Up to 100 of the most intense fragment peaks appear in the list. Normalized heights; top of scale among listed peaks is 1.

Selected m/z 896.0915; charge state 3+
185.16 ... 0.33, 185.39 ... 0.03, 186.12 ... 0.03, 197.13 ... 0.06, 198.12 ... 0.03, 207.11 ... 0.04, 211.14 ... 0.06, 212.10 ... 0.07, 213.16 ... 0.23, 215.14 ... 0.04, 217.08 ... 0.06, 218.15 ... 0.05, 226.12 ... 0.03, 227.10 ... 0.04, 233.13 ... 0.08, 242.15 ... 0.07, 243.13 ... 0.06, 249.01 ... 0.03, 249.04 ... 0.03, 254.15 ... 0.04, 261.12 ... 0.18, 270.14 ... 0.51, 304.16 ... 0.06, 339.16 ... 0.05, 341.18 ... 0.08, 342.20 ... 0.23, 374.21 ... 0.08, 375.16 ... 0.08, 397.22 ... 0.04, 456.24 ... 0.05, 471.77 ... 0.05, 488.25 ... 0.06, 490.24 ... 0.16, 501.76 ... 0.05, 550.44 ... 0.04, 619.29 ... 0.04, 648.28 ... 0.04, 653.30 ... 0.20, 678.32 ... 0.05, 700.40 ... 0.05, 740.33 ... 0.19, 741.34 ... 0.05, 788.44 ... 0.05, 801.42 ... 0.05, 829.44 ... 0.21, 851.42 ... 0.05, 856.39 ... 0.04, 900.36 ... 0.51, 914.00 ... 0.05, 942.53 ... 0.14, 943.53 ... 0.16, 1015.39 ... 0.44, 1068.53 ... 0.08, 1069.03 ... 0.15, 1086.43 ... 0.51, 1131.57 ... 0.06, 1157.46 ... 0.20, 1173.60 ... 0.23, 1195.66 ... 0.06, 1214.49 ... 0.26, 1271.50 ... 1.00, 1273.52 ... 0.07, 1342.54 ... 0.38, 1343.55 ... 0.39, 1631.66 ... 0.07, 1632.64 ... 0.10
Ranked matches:
1. VIEINPYLLGTMAGGAADC(cam)SYWER | almost certain, 99%
Modifications: carbamidomethylation on C19
Chemical formula: C119H180N30O37S2
Precursor error: -1.5 ppm
Bond coverage: 16 of 23
Protein match: Proteasome subunit beta (MEDL_25257, A0A8S3RX24)
Protein's organism: Mytilus edulis
Observed mass: 2685.253 Da
Peak identities: 185.16 = a2+, 212.10 = internal NP, 213.16 = b2+, 215.14 = internal IE-CO, 233.13 = internal PY-CO, 243.13 = internal IE, 261.12 = internal PY, 304.16 = y2+, 342.20 = b3+, 374.21 = internal PYL, 375.16 = internal NPY, 488.25 = internal INPY, 490.24 = y3+, 653.30 = y4+, 740.33 = y5+, 829.44 = b7+, 900.36 = y6+, 942.53 = b8+, 943.53 = b8+ 13C, 1015.39 = y7+, 1086.43 = y8+, 1157.46 = y9+, 1195.66 = b11-H2O+, 1214.49 = y10+, 1271.50 = y11+, 1342.54 = y12+, 1343.55 = y12+ 13C, 1631.66 = y15+

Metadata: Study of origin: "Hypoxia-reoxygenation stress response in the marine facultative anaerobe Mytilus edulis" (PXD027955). Sample origin: Mytilus edulis. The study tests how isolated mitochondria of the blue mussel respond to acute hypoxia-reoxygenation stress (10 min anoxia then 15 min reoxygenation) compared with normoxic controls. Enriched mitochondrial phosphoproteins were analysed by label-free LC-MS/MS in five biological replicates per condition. Recorded for this sample: material: digestive gland mitochondria; extract: phosphoprotein enrichment; treatment: hypoxia-reoxygenation (10 min anoxia, 15 min reoxygenation). Digestion of the proteins employed trypsin. Which instrument? Q Exactive.